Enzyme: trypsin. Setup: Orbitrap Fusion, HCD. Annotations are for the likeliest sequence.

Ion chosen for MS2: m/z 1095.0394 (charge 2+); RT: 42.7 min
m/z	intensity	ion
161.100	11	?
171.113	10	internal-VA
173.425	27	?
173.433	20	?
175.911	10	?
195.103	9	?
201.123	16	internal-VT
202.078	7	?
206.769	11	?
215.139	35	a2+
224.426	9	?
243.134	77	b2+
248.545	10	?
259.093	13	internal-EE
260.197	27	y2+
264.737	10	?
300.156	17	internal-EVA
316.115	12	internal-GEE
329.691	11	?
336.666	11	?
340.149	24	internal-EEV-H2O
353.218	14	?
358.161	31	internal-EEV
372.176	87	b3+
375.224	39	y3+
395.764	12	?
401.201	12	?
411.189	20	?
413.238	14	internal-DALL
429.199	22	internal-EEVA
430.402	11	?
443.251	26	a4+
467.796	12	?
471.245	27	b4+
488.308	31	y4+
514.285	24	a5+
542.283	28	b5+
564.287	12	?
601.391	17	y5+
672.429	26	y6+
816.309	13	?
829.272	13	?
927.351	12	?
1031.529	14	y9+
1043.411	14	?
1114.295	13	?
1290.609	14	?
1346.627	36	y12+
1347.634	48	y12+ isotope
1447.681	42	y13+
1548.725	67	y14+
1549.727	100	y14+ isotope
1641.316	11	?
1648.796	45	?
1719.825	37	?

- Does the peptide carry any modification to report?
  Nope.

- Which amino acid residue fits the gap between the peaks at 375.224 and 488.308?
  Measured gap 113.084 versus residue mass 113.084: a match to leucine or isoleucine (L/I).

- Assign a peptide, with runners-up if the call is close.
  LEEVAVTTGEEDEDALLDLK, probability 0.99